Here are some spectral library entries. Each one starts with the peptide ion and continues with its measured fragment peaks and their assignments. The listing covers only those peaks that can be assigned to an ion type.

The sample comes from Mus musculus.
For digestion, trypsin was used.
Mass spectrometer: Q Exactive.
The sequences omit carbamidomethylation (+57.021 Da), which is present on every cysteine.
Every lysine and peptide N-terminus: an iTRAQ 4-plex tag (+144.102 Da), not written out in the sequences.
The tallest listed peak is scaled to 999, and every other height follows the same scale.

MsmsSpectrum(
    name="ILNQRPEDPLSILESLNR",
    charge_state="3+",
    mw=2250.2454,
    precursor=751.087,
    mz_array=[101.071,145.108,158.092,173.128,175.119,183.149,201.123,211.144,213.087,230.198,243.134,258.193,272.135,280.165,289.162,298.176,342.129,371.277,385.244,411.261,485.322,489.278,498.292,512.296,546.801,547.293,555.805,571.332,604.332,613.379,618.321,660.874,695.384,704.390,731.405,844.489,931.522,940.996,997.537,1044.604,1093.579,1110.603,1123.648,1124.638,1141.657,1256.684,1482.784],
    intensity_array=[47,367,51,102,243,81,92,55,50,102,62,157,111,65,47,78,126,55,88,44,87,339,120,50,46,70,952,112,170,68,219,108,202,154,324,140,325,72,206,51,41,198,68,93,999,44,89],
    label=["Imm-Q","intact tag","y1-NH3","internal LS-CO","y1","internal PL-CO","internal LS","internal PL","internal DP","a1","internal LE","b1","y2-NH3","internal PLS-H2O","y2","internal PLS","internal PED","b2","b5++","internal PLSI","b3","y4","b7++","internal LNQR","b8-H2O++","b8-NH3++","b8++","y10++","b9++","b4","y5","b10++","b11-H2O++","b11++","y6","y7","y8","y16++","y17++","y9","b8-NH3","b8","y10-H2O","y10-NH3","y10","y11","y13"]
)
Estimated probability: 0.99

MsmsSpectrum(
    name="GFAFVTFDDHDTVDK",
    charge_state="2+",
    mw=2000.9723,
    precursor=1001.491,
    mz_array=[110.071,120.081,145.108,174.135,202.130,219.112,253.093,291.214,321.204,349.198,354.140,368.119,392.241,406.241,420.236,469.168,479.176,483.146,487.300,505.310,515.188,539.310,567.305,588.349,606.359,638.380,666.373,721.384,749.410,767.422,840.432,858.445,973.468,1029.512,1088.496,1144.540,1235.570,1318.607,1336.614,1396.621,1435.691],
    intensity_array=[73,54,128,90,216,33,114,649,186,403,29,58,237,192,999,27,17,29,19,91,28,404,604,28,250,71,125,118,95,28,39,196,84,25,45,28,53,24,48,18,28],
    label=["Imm-H","Imm-F","intact tag","a1","b1","internal FA","internal DH","y1","a2","b2","internal HDT","internal DDH","a3","y2","b3","internal DHDT","internal TFDD","internal DDHD","y3-H2O","y3","internal FDDH","a4","b4","y4-H2O","y4","a5","b5","y5","b6-H2O","b6","y6-H2O","y6","y7","b8","y8","b9","y9","y10-H2O","y10","b11","y11"]
)
Estimated probability: 0.99

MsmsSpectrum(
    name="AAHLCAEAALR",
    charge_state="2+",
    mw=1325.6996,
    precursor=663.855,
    mz_array=[110.071,112.087,145.109,158.092,175.119,181.108,188.151,201.087,209.103,216.145,223.155,232.075,251.150,259.188,271.176,272.123,274.122,287.183,288.203,322.187,342.212,343.161,345.159,349.182,359.240,361.117,384.701,396.247,413.250,424.242,430.277,432.154,449.222,474.201,482.218,484.741,509.332,520.768,537.327,559.320,630.356,669.363,697.357,768.397,773.359,790.387,897.436,903.471,968.472,1039.509,1040.530,1111.566],
    intensity_array=[298,39,303,95,630,113,217,34,170,319,129,68,126,106,122,72,59,362,57,87,59,48,40,88,70,123,86,612,44,556,414,105,223,31,46,149,90,104,143,81,248,32,72,64,85,939,113,999,81,68,432,430],
    label=["Imm-H","Imm-R-NH3","intact tag","y1-NH3","y1","internal AH-CO","a1","internal AE","internal AH","b1","internal HL-CO","internal CA","internal HL","a2","y2-NH3","internal AEA","internal LC","b2","y2","internal AHL","y3-NH3","internal AEAA","internal LCA","b5++","y3","internal CAE","b6++","a3","y4-NH3","b3","y4","internal CAEA","b7++","internal LCAE","internal AHLC","b8++","a4","y9++","b4","y5","y6","a5","b5","b6","y7-NH3","y7","b7","y8","b8","b9","y9","y10"]
)
Estimated probability: 0.99

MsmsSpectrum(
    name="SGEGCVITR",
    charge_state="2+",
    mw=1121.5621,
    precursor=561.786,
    mz_array=[145.109,158.093,175.120,204.147,232.142,259.140,418.205,607.265,635.260,705.375,734.329,891.430],
    intensity_array=[343,13,61,263,999,13,13,10,29,29,18,25],
    label=["intact tag","y1-NH3","y1","a1","b1","y2-NH3","b3","a5","b5","y6","b6","y8"]
)
Estimated probability: 0.99

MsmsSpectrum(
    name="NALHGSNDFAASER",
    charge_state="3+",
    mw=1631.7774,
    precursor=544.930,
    mz_array=[110.071,120.081,145.108,158.092,175.119,195.088,217.082,230.077,259.153,287.135,290.670,302.194,319.181,330.189,353.692,362.696,374.130,374.166,391.192,410.712,415.278,419.718,443.273,462.230,468.225,468.717,477.231,533.267,538.931,539.266,552.336,580.330,680.336,795.362,892.380,909.407,996.437,1036.435,1053.458],
    intensity_array=[999,149,348,148,680,83,71,59,140,47,503,63,269,471,52,138,51,99,114,46,350,106,935,426,110,124,478,568,64,83,86,95,485,151,46,145,112,88,247],
    label=["Imm-H","Imm-F","intact tag","y1-NH3","y1","internal HG","internal SE","internal ND","b1","y2-NH3","b4++","a2","b5++","b2","b6-H2O++","b6++","internal GSND","y3-NH3","y3","b7-H2O++","a3","b7++","b3","y4","b8-H2O++","b8-NH3++","b8++","y5","prec-H2O+++","prec-H2O+++ isotope","a4","b4","y6","y7","y8-NH3","y8","y9","y10-NH3","y10"]
)
Estimated probability: 0.99